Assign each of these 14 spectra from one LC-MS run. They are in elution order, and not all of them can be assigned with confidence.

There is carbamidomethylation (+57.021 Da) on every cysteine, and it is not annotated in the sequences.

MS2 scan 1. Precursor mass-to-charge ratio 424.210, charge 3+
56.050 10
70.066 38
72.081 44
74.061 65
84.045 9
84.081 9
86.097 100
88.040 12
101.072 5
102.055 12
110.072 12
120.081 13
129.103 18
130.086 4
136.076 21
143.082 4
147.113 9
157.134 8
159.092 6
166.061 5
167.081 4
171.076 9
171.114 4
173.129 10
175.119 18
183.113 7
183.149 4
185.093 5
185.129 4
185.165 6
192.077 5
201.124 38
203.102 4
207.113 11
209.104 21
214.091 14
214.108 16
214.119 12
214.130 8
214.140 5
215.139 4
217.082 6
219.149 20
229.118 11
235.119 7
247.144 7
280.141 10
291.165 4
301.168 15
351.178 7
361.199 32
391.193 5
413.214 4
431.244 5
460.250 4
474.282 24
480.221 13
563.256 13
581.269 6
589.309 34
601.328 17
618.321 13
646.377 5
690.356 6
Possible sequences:
#1 AHAAETTDLWR (0.99)
Backbone bonds with an ion: 9 of 10 | Protein match: Cytochrome c oxidase subunit 13, mitochondrial (CNAG_02938, J9VMC4) | Residues: 36-46
Peak annotations: 175.119: y1 | 361.199: y2 | 474.282: y3 | 589.309: y4 | 690.356: y5 | 209.104: b2 | 280.141: b3 | 351.178: b4 | 480.221: b5 | 581.269: b6 | 563.256: b6-H2O | 74.061: immonium T | 84.045: immonium E-H2O | 86.097: immonium L/I | 88.040: immonium D | 102.055: immonium E | 110.072: immonium H | 159.092: immonium W

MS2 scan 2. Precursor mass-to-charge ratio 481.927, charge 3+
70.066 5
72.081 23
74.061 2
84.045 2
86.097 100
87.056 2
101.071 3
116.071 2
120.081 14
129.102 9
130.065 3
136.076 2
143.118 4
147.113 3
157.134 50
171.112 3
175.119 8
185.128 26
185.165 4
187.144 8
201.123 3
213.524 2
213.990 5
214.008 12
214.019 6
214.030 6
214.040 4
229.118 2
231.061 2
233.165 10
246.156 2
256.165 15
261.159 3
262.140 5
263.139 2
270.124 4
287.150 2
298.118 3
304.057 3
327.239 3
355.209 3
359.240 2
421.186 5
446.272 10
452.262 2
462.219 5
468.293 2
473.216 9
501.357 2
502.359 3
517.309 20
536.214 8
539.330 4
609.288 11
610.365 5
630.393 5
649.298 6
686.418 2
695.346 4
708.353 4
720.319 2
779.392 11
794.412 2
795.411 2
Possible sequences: unassigned

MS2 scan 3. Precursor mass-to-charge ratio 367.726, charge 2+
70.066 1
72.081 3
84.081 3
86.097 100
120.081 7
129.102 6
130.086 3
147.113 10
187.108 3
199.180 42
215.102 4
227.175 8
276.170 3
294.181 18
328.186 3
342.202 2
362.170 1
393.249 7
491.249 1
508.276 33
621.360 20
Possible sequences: no reliable match

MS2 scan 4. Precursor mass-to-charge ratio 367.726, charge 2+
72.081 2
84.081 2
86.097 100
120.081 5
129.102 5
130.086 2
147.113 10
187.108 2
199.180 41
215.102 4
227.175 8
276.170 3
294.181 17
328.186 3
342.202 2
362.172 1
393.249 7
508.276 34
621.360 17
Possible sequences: not identified

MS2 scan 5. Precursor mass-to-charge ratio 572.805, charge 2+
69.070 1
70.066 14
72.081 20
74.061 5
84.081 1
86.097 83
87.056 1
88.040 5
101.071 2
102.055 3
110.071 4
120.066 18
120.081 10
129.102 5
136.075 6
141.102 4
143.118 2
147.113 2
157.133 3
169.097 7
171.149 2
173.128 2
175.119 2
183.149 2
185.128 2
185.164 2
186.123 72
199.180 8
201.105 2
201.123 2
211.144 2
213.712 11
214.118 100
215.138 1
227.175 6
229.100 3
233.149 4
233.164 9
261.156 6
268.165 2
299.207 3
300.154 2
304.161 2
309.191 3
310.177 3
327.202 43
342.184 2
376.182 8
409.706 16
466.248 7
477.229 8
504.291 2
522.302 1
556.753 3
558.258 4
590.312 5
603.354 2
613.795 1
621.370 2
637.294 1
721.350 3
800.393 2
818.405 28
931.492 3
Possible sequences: no reliable match

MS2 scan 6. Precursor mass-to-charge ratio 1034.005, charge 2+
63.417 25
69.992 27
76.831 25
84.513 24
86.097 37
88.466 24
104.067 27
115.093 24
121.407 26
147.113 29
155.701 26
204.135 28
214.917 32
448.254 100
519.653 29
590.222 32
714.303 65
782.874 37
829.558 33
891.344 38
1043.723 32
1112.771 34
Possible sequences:
#1 ESDTLTGGSHLTTFTAPFGK (0.60)
Peak annotations: 147.113: y1 | 204.135: y2 | 448.254: y4 | 86.097: immonium L/I

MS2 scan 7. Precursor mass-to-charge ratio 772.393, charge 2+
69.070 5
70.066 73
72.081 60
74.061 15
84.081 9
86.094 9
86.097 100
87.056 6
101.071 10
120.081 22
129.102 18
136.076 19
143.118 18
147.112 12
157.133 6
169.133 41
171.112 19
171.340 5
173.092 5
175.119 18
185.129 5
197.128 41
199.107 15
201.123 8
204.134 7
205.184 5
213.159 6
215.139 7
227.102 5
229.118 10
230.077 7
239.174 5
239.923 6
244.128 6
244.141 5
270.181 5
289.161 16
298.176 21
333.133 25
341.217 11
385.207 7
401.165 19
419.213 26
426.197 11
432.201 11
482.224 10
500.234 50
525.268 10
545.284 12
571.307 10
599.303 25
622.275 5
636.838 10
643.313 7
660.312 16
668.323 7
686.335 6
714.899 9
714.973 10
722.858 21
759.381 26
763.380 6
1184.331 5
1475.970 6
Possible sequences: unidentified

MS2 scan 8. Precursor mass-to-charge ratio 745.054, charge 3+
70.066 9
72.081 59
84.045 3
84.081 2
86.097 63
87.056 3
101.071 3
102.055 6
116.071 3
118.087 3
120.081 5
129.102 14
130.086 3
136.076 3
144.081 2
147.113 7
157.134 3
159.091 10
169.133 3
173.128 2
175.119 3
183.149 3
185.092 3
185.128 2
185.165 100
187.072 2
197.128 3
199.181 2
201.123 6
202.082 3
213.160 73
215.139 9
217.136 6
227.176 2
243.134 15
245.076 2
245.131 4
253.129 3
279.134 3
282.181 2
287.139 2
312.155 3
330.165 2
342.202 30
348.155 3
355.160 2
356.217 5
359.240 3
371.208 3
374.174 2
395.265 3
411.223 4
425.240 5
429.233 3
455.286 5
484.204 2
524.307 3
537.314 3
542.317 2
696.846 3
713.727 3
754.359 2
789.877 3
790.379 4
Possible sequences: no reliable match

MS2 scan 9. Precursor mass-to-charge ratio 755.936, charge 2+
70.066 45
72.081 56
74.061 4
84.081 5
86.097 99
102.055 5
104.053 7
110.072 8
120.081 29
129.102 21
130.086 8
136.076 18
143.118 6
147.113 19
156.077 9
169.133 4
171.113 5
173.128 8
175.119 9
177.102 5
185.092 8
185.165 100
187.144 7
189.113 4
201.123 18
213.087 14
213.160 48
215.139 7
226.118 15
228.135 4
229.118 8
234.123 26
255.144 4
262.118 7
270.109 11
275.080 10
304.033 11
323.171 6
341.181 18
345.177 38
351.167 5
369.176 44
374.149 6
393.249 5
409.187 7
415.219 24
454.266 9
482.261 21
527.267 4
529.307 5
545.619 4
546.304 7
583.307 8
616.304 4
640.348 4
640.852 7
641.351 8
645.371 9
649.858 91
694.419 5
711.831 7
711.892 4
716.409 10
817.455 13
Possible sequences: unidentified

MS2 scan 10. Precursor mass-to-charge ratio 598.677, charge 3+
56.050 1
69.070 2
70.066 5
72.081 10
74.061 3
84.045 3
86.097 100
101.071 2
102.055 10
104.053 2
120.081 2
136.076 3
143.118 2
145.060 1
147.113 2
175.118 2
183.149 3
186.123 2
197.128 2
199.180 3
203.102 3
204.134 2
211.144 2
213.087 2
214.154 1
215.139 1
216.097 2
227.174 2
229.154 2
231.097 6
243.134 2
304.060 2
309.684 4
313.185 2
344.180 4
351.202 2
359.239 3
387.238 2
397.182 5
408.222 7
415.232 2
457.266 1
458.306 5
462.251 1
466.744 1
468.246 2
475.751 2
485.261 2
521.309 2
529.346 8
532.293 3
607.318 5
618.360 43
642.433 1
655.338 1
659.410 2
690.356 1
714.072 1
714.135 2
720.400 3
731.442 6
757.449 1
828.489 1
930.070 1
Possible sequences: not identified
Seems to contain ions of: SGETESTYIADLAVALR, 3+, precursor 599.31. Ions: 145.060: b2 | 175.118: y1 | 359.239: y3 | 458.306: y4 | 529.346: y5 | 642.433: y6 | 828.489: y8

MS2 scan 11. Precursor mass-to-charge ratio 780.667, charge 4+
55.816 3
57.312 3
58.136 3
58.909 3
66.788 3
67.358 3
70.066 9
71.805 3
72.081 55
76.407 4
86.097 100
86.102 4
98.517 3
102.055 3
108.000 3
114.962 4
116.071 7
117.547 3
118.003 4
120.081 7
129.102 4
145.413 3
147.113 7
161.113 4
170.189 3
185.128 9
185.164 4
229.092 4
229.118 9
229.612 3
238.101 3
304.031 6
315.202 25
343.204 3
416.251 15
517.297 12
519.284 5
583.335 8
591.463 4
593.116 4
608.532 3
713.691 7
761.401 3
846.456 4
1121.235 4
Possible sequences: no peptide assigned

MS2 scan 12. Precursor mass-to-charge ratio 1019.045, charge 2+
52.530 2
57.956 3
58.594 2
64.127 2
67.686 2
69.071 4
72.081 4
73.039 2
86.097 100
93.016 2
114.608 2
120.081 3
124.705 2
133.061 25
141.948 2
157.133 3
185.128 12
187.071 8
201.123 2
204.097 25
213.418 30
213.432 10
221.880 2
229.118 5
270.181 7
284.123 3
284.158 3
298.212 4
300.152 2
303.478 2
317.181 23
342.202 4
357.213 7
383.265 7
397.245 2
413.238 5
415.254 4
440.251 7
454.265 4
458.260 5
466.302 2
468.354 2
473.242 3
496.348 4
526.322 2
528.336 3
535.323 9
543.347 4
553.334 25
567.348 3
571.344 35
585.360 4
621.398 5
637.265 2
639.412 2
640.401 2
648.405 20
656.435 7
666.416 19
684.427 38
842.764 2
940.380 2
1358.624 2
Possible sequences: no confident match

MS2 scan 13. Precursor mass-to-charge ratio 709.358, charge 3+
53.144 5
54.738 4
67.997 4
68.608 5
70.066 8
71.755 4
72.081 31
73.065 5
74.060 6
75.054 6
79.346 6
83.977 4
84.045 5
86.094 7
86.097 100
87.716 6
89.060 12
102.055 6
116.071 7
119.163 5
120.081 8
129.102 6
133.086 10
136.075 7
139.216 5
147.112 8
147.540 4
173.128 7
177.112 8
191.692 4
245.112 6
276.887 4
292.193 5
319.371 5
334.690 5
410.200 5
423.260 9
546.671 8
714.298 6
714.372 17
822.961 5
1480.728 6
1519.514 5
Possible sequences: not identified

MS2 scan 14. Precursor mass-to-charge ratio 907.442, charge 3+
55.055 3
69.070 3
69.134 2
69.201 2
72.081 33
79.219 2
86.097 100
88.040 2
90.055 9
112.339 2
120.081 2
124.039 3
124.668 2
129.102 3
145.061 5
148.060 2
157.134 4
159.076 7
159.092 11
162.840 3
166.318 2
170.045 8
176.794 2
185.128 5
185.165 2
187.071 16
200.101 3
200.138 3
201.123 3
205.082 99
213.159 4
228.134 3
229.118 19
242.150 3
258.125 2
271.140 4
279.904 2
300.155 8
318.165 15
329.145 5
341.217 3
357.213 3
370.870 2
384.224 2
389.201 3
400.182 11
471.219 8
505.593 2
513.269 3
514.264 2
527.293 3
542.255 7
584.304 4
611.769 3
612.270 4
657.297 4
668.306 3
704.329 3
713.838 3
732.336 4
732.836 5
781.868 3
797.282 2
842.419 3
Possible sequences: unassigned

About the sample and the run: The sample material stems from Cryptococcus neoformans VNI. Recorded for this sample: strain: clinical isolate 2807 (VNI); material: cytoplasmic protein extract of yeast cells; medium: minimal medium. Protease used: trypsin. Instrument used: Q Exactive HF.